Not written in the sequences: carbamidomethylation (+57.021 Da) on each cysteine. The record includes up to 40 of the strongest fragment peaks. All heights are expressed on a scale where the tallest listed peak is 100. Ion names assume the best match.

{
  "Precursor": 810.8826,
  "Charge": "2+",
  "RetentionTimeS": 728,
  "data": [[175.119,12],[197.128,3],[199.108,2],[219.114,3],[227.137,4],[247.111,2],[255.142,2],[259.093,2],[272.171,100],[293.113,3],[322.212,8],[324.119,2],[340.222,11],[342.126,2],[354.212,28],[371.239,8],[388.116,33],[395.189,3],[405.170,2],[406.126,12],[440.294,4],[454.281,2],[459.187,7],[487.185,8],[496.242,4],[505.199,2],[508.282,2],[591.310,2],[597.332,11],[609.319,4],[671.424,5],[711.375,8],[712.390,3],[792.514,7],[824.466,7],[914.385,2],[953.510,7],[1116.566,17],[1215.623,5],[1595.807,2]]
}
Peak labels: {"y1 +R": 175.119, "y2 +P": 272.171, "y5 +PLD": 597.332, "y6 +N": 711.375, "y7 +L": 824.466, "y8 +E": 953.510, "y9 +Y": 1116.566, "y10 +V": 1215.623, "b2 +EE": 259.093, "b3 +M(+15.99)": 406.126, "b4 +V": 505.199, "y2-NH3": 255.142, "b3-CH4SO": 342.126, "b3-H2O": 388.116, "b4-H2O": 487.185, "internal M(+15.99)V-CO": 219.114, "internal M(+15.99)V": 247.111, "internal YE": 293.113}
Leading candidate: EEM(+15.99)VYELNPLDPR
Confidence: 99%
Elemental formula: C70H109N17O25S
Monoisotopic mass: 1619.7501 Da
Precursor mass error: +0.3 ppm
Bond coverage: 9 of 12
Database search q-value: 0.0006
Observed mass: 1619.751 Da
Order not shown by the fragments: P9-D11

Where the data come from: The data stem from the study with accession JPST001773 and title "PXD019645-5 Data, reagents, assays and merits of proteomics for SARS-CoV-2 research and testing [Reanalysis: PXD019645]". Digestion was done with trypsin. Instrument = Orbitrap Fusion Lumos.